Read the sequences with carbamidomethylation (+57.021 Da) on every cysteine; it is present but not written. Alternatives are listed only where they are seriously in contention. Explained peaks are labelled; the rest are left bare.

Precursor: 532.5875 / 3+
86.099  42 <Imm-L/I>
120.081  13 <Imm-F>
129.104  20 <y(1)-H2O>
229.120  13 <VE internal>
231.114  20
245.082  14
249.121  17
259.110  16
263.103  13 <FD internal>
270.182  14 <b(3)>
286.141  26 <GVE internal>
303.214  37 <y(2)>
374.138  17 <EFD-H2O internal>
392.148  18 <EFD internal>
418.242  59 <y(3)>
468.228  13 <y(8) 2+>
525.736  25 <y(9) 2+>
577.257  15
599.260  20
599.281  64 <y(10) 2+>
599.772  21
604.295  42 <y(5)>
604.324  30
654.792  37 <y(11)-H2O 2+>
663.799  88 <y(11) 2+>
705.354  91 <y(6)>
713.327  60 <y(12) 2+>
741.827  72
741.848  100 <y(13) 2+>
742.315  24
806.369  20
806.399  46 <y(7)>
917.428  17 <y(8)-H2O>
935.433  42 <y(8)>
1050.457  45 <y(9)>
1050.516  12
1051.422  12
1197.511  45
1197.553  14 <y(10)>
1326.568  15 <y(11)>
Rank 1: LGVEFDETTADDRK
Reliability: very high, 99%
PTMs: none | Calculated mass: 1594.7475 Da | Error: -4.3 ppm | From protein: Fatty acid-binding protein, heart (FABP3, P05413) | Position in protein: 67-80

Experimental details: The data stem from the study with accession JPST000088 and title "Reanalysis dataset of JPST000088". The sample was obtained from Homo sapiens. The protein sample was treated with trypsin for digestion. For these measurements the instrument was TripleTOF 5600.